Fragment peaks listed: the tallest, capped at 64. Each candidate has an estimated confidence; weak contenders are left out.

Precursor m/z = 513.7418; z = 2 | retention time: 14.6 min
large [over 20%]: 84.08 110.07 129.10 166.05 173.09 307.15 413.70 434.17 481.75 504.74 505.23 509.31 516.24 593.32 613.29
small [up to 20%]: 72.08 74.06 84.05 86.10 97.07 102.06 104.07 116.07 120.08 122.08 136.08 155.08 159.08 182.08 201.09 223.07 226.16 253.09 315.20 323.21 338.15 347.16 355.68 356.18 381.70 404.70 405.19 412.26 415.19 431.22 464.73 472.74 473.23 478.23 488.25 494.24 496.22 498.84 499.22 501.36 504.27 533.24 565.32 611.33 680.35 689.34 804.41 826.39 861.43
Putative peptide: AEHRVPNGM(+15.99), 99%
PTMs: oxidation on M9 | Elemental formula: C41H67N15O14S | Theoretical neutral mass: 1025.4713 Da | Mass error: -2.2 ppm | Explained intensity: 42% | Bond coverage: 7 of 8 | Order not shown by the fragments: P6-N7
Identified fragments: 72.08 immonium V | 84.05 immonium E-H2O | 102.06 immonium E | 110.07 immonium H | 159.08 y2-CH4SO | 166.05 y1 | 173.09 a2 | 201.09 b2 | 223.07 y2 | 338.15 b3 | 381.70 y7-CH4SO(2+) | 405.19 y7-NH3(2+) | 413.70 y7(2+) | 431.22 b8(2+) | 434.17 y4 | 478.23 y8(2+) | 494.24 b4 | 504.74 parent-H2O(2+) | 505.23 parent-NH3(2+) | 533.24 y5 | 565.32 a5 | 593.32 b5 | 689.34 y6 | 804.41 b7 | 826.39 y7 | 861.43 b8
Likely interfering peptide: RETEPPPKA, charge 2, m/z 512.77; its peaks: 315.20 y3 | 412.26 y4 | 509.31 y5 | 516.24 b4 | 613.29 b5

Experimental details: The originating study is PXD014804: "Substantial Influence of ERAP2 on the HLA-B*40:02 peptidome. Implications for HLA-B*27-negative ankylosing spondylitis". Sample source (organism): Homo sapiens. The sample: strain: HMy2.C1R transfected with HLA-B*40:02; material: B lymphoblastoid cells; extract: HLA class I-bound peptides (W6/32 immunoaffinity, acid elution). The workflow contained no protease digestion step. The instrument was Q Exactive, and the fragmentation method was HCD.